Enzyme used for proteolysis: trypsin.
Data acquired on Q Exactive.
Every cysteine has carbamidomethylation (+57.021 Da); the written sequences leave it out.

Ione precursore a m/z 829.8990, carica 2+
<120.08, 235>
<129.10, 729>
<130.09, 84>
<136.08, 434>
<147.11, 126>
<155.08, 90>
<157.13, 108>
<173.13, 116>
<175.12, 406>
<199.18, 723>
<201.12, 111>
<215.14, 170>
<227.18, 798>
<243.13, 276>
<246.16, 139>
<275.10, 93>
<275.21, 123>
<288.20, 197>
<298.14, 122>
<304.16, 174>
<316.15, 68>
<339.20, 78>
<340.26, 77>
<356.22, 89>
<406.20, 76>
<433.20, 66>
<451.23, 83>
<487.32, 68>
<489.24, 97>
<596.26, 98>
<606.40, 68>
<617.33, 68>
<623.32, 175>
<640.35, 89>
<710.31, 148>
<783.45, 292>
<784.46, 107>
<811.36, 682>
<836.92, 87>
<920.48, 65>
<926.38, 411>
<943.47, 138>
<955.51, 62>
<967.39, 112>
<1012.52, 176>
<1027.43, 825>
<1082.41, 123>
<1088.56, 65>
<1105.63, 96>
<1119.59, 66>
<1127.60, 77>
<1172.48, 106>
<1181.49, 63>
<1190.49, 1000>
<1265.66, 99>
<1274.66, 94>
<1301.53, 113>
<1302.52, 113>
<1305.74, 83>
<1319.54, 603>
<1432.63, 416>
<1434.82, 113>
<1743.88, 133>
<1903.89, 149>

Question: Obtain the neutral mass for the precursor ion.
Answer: Take the m/z, subtract 1.00728, multiply what remains by 2, and you get 1657.783 Da.

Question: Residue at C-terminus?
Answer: That is arginine (R).

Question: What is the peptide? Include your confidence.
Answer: LLLEYTDTNYEER, probability 99%

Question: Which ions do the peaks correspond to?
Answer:
136.08	imm(Y)
175.12	y1
199.18	a2
215.14	int(LE-CO)
227.18	b2
243.13	int(LE)
304.16	y2
340.26	b3
356.22	int(LLE)
406.20	int(LEY)
433.20	y3
596.26	y4
710.31	y5
811.36	y6
926.38	y7
1027.43	y8
1172.48	y9-H2O
1190.49	y9
1301.53	y10-H2O
1302.52	y10-NH3
1319.54	y10
1432.63	y11

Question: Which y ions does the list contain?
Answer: y1, y2, y3, y4, y5, y6, y7, y8, y9, y10 and y11.

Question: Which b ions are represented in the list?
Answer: b2 and b3.